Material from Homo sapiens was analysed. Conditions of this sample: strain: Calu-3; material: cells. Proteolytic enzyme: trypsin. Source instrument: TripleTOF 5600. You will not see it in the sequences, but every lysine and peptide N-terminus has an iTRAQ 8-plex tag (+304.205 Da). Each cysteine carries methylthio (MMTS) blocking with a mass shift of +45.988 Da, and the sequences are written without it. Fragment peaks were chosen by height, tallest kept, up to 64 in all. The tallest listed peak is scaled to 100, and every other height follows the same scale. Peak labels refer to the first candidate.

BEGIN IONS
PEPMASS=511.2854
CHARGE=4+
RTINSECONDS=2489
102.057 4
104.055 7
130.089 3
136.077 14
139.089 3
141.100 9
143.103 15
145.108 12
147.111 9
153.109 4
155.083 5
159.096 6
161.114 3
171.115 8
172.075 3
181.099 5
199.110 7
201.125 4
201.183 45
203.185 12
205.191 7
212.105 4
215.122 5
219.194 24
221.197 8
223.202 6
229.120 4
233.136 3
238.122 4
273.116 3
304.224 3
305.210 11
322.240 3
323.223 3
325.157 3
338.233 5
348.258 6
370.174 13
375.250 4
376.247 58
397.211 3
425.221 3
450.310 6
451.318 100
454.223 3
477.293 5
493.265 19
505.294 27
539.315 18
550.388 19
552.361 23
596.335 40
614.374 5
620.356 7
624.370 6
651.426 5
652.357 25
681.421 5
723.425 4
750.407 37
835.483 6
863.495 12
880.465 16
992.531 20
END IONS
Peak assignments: y1 at 451.318; b1 at 376.247; b3 at 596.335; b5 at 750.407; b7 at 992.531; y2 at 550.388; b2 at 539.315; immonium Y at 136.077; internal-PTGN at 370.174; b6 at 863.495; cleaved tag at 305.210; immonium M at 104.055; a1 at 348.258; internal-GP at 155.083; y3 at 681.421
Potential peptides:
1. AYGPGIEPTGNMVK (prob. 0.99)
Calculated mass: 2041.1128 Da | Share of listed intensity explained: 47% | Backbone bonds with an ion: 9 of 13 | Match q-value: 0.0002 | Organism: Homo sapiens | Precursor neutral mass: 2041.112 Da | Residues the ladder does not order: P4-G5, P8-N11